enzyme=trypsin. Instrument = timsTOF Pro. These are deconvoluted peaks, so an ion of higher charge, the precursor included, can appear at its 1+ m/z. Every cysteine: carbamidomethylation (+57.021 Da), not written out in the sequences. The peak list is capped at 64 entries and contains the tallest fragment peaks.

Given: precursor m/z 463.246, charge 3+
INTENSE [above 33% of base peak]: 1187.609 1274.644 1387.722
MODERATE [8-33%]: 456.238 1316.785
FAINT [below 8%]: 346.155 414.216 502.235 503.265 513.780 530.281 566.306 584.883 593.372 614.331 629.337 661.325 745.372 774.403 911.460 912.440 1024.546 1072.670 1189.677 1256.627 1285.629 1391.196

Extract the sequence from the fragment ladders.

The neutral mass calculated from the precursor m/z 463.246 and charge 3+ is 1386.716 Da.

From the C-terminus, the y series, with water plus one proton (19.018) as its origin:
y? 530.281: +511.263 = a gap, not read here
y? 661.325: +131.044 = M
y? 774.403: +113.078 = L/I
y? 911.460: +137.057 = H
y? 1024.546: +113.086 = L/I
y? 1187.609: +163.063 = Y
y? 1274.644: +87.035 = S
What remains between the final y ion and the whole peptide (MH+)? 113.08 = L/I

So far the sequence reads LSYLHLM[gap 511.263], with masses in place of the unread parts. I and L are not distinguished.

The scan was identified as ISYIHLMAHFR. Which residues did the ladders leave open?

Gap 511.263 -> AHFR (511.266)
Whole peptide: calculated 1386.723 Da, measured 1386.716.

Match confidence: 0.99
Fragment ions: 530.281 y4; 661.325 y5; 774.403 y6; 911.460 y7; 456.238 y7^2; 1024.546 y8; 1187.609 y9; 1274.644 y10; 614.331 b5; 1256.627 y10-H2O; 1387.722 precursor